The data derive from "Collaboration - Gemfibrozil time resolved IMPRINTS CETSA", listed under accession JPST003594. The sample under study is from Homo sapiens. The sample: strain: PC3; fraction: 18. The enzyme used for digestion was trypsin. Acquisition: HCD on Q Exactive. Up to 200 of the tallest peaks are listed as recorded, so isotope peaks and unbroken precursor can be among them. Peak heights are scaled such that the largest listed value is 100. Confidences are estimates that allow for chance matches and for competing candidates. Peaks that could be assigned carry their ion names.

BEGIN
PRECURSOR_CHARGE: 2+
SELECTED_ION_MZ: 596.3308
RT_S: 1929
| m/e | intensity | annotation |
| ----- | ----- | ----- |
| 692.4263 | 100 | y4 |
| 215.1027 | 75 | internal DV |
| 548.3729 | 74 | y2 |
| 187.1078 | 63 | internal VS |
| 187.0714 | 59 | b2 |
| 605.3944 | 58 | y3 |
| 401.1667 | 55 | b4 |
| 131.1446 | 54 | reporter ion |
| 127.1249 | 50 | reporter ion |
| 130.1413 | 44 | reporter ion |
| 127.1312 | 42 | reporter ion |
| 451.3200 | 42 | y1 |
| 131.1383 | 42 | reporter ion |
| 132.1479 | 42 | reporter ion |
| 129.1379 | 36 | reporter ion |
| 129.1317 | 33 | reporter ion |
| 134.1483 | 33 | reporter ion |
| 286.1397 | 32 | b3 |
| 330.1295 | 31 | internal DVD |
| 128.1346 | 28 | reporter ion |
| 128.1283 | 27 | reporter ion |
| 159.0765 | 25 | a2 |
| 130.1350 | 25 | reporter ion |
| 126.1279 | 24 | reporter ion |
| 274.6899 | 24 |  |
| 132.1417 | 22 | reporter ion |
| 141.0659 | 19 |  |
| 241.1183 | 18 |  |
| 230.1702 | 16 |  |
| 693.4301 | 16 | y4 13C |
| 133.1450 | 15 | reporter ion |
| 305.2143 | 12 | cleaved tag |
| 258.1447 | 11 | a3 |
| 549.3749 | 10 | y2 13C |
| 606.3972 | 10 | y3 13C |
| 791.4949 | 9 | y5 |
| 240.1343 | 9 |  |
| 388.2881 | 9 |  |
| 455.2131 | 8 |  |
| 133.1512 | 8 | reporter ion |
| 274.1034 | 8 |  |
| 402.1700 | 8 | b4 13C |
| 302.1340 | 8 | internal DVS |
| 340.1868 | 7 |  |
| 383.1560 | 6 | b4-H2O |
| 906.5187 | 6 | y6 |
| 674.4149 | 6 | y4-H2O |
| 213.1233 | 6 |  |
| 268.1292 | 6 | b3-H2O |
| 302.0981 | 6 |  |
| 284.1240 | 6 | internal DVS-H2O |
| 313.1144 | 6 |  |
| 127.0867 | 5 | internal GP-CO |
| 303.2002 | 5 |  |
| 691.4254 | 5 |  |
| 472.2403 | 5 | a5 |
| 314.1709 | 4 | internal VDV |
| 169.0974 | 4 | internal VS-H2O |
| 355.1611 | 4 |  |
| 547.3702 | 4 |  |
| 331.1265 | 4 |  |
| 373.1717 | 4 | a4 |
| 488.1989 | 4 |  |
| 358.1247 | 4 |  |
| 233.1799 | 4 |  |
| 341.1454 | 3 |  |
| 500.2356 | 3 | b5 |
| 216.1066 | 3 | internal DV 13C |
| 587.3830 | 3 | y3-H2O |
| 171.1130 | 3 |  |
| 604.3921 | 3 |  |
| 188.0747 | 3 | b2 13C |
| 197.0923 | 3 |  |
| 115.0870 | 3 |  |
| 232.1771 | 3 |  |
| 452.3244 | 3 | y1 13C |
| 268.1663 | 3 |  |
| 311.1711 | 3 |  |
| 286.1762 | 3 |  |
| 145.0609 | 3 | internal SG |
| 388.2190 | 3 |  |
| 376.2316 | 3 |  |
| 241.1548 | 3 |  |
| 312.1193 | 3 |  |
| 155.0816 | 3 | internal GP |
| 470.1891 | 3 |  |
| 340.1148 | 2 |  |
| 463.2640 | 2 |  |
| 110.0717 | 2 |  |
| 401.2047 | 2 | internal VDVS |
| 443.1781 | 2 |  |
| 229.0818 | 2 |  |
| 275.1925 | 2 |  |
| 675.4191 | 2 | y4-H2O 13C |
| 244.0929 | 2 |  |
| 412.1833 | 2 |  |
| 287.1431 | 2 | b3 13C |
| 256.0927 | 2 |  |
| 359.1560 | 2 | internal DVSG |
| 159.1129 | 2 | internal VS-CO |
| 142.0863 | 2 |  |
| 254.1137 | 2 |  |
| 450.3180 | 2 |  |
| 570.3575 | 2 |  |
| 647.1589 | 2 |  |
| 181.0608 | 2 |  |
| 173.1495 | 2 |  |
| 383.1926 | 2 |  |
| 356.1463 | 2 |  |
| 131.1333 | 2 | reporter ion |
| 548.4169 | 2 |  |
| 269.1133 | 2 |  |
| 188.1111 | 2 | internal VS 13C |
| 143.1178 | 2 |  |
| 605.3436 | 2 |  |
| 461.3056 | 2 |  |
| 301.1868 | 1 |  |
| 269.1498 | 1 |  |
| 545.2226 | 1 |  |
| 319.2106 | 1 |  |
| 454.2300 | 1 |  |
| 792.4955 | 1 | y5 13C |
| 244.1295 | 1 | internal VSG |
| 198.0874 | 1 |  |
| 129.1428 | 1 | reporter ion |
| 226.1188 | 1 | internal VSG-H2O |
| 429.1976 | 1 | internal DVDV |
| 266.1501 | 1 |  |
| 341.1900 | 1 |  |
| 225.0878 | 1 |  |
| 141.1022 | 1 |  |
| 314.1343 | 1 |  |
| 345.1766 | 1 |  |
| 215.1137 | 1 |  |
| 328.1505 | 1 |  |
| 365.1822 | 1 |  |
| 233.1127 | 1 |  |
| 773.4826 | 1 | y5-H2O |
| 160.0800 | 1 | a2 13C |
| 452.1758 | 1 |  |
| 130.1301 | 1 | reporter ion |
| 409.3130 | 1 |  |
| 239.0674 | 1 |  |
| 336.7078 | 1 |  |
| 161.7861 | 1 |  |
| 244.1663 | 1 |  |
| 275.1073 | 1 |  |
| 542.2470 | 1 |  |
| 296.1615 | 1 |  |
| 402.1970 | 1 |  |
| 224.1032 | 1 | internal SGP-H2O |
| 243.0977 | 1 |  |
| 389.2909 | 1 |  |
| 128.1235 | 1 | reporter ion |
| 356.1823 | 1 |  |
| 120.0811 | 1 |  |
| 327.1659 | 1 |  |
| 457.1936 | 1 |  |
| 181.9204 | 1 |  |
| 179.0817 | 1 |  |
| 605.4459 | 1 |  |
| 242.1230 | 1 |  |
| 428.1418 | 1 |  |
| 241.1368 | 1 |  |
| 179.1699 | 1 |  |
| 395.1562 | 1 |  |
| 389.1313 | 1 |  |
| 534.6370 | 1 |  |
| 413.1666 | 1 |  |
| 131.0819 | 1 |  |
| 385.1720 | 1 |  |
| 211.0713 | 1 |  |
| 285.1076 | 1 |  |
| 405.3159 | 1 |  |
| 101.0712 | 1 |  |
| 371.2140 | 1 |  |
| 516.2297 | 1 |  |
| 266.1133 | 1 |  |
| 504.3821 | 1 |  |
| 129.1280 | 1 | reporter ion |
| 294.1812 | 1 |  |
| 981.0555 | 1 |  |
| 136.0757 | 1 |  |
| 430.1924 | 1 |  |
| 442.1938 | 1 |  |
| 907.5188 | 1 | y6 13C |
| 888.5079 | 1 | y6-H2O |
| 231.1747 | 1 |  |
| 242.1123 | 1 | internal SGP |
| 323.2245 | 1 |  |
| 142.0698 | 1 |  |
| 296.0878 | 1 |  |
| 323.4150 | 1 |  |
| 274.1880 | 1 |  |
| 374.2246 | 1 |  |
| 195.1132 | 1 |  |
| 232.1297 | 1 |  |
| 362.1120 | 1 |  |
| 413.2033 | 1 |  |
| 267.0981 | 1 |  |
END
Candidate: ADVDVSGPK[TMTpro], 0.99
PTMs: a TMTpro tag on K9 | Calculated mass: 1190.6468 Da | Precursor error: +0.2 ppm | Bonds covered: 7 of 8 | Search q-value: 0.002 | From protein: Neuroblast differentiation-associated protein AHNAK (AHNAK, Q09666) | Order not shown by the fragments: A1-D2